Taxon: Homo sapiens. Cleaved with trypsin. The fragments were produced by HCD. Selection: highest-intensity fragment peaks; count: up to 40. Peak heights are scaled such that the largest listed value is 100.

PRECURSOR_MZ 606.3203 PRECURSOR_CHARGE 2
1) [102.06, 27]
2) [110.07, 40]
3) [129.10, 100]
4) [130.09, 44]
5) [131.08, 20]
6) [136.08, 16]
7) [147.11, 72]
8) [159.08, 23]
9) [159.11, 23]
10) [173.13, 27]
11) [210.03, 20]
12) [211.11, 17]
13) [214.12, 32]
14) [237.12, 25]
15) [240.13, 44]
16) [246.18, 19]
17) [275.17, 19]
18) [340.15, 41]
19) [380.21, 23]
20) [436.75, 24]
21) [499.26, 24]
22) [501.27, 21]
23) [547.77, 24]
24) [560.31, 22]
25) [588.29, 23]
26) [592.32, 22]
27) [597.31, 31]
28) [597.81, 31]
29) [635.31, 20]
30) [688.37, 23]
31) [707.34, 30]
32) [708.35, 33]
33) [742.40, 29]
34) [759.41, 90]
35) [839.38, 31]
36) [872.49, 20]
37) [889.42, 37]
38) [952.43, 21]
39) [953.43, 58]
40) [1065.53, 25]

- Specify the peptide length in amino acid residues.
  Peptide length = 11 residues.

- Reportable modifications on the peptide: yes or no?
  Yes, this peptide has cyclisation to pyroglutamate on the N-terminus.

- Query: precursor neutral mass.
  By the relation M = (m/z − 1.00728) × 2, M is 1210.626 Da.

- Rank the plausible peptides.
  {"[Gln->pyro-Glu]-QVEIAQREGAK": "99%"}

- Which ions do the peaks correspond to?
  immonium E	102.06
y_1-H2O	129.10
y_1-NH3	130.09
y_1	147.11
b_2	211.11
y_3	275.17
b_3	340.15
y_7++	380.21
y_8++	436.75
y_9++	501.27
y_5	560.31
p-H2O++	597.31
p-NH3++	597.81
y_6	688.37
y_7	759.41
y_8	872.49
b_10	1065.53

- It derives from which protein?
  Argininosuccinate synthase (ASS1, P00966), residues 102 to 112.